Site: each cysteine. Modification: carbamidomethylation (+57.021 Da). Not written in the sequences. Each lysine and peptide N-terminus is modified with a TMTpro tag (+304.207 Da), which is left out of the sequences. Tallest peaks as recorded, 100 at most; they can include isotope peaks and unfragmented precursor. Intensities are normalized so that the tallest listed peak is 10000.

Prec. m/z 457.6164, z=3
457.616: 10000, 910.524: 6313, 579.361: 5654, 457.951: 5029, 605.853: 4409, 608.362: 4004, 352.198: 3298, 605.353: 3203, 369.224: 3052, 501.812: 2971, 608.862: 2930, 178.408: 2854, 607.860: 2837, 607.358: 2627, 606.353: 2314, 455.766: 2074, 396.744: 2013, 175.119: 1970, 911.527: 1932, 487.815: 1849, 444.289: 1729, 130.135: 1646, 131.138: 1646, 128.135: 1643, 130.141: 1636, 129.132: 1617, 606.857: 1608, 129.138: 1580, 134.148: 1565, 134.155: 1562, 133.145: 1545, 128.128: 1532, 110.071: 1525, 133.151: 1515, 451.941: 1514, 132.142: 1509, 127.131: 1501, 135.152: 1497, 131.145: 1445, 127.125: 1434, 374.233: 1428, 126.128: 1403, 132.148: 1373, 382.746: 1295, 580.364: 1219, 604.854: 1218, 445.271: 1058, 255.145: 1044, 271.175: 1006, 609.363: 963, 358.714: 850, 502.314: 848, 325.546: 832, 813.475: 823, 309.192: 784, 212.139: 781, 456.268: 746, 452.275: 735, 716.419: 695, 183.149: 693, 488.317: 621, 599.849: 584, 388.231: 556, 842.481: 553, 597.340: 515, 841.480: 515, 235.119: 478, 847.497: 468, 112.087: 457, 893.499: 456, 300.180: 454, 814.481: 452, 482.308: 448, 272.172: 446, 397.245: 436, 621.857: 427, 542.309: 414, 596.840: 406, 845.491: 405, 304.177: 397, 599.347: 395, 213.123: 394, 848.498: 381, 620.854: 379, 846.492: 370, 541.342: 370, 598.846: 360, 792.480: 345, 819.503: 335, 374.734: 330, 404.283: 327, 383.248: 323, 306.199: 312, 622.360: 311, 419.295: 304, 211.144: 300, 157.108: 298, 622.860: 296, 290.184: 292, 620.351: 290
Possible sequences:
#1 RPPHPLPPR: 99%
Chemical formula: C57[13C]7H104N18[15N]2O13
Monoisotopic mass: 1369.8267 Da
Error: +0.5 ppm
Intensity explained: 65%
Protein's organism: Homo sapiens
Measured neutral mass: 1369.827 Da
Stretches of unproven order: none
Fragment matches:
175.119  y1
272.172  y2
369.224  y3
482.308  y4
579.361  y5
290.184  y5²⁺
716.419  y6
358.714  y6²⁺
813.475  y7
910.524  y8
455.766  y8²⁺
792.480  b4
396.744  b4²⁺
445.271  b5²⁺
501.812  b6²⁺
157.108  y1-H2O
255.145  y2-NH3
352.198  y3-NH3
893.499  y8-NH3
541.342  b2-NH3
271.175  b2-NH3²⁺
388.231  b4-NH3²⁺
451.941  prec-NH3³⁺
457.616  prec³⁺
183.149  int(PL-CO)
211.144  int(PL)
235.119  int(PH)
542.309  int(PPHPL)
110.071  H immonium
112.087  R-NH3 immonium
126.128  tag reporter
127.125  tag reporter
127.131  tag reporter
128.128  tag reporter
128.135  tag reporter
129.132  tag reporter
129.138  tag reporter
130.135  tag reporter
130.141  tag reporter
131.138  tag reporter
131.145  tag reporter
132.142  tag reporter
132.148  tag reporter
133.145  tag reporter
133.151  tag reporter
134.148  tag reporter
134.155  tag reporter
135.152  tag reporter
397.245  b4²⁺ iso1
452.275  prec-NH3³⁺ iso1
456.268  y8²⁺ iso1
457.951  prec³⁺ iso1
502.314  b6²⁺ iso1
580.364  y5 iso1
814.481  y7 iso1
911.527  y8 iso1

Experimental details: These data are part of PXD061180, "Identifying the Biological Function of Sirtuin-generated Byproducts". Organism(s): Homo sapiens. Experimental condition: strain: HCT116; material: cell lysate; extract: soluble fraction after 48-58 °C heat gradient; multiplexed treatments: water control, O-acetyl-ADP-ribose, ADP-ribose, nicotinamide, NAD, AMP (1 mM each). The peptides result from digestion with trypsin. Acquisition details: instrument Orbitrap Fusion Lumos, fragmentation HCD.